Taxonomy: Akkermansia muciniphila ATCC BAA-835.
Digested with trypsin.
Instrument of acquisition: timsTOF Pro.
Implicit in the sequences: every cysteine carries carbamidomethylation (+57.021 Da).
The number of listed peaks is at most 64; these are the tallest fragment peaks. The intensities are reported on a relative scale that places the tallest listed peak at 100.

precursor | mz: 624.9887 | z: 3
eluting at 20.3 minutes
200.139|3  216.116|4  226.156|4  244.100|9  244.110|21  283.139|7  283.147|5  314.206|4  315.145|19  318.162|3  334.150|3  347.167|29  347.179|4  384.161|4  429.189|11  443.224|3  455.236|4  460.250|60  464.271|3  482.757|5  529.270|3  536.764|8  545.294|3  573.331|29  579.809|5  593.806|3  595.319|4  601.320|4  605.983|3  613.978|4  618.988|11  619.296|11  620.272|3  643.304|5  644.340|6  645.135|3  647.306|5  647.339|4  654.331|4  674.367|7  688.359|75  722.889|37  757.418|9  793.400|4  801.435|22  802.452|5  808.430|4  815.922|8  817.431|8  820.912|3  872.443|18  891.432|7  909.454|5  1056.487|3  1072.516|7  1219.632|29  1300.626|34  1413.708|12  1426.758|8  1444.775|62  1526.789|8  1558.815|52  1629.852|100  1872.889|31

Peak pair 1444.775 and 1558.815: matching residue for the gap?
Gap: 114.040 | Match: asparagine (N) | Residue mass: 114.043

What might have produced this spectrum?
1. GWANPKPGTYLDILGDR | 99%

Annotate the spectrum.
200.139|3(n/a)  216.116|4(a2)  226.156|4(int. PK)  244.100|9(n/a)  244.110|21(b2)  283.139|7(int. ANP)  283.147|5(n/a)  314.206|4(n/a)  315.145|19(b3)  318.162|3(n/a)  334.150|3(n/a)  347.167|29(y3)  347.179|4(n/a)  384.161|4(n/a)  429.189|11(b4)  443.224|3(y4-NH3)  455.236|4(b9^2)  460.250|60(y4)  464.271|3(n/a)  482.757|5(y8^2)  529.270|3(n/a)  536.764|8(b10^2)  545.294|3(n/a)  573.331|29(y5)  579.809|5(n/a)  593.806|3(n/a)  595.319|4(n/a)  601.320|4(y11-H2O^2)  605.983|3(y16^3)  613.978|4(n/a)  618.988|11(precursor-H2O^3)  619.296|11(n/a)  620.272|3(n/a)  643.304|5(n/a)  644.340|6(int. PKPGTY)  645.135|3(n/a)  647.306|5(n/a)  647.339|4(n/a)  654.331|4(b6)  674.367|7(y12^2)  688.359|75(y6)  722.889|37(y13^2)  757.418|9(n/a)  793.400|4(n/a)  801.435|22(y7)  802.452|5(n/a)  808.430|4(n/a)  815.922|8(n/a)  817.431|8(n/a)  820.912|3(n/a)  872.443|18(n/a)  891.432|7(b9-H2O)  909.454|5(b9)  1056.487|3(n/a)  1072.516|7(b10)  1219.632|29(y11)  1300.626|34(b12)  1413.708|12(b13)  1426.758|8(y13-H2O)  1444.775|62(y13)  1526.789|8(b14)  1558.815|52(y14)  1629.852|100(y15)  1872.889|31(n/a)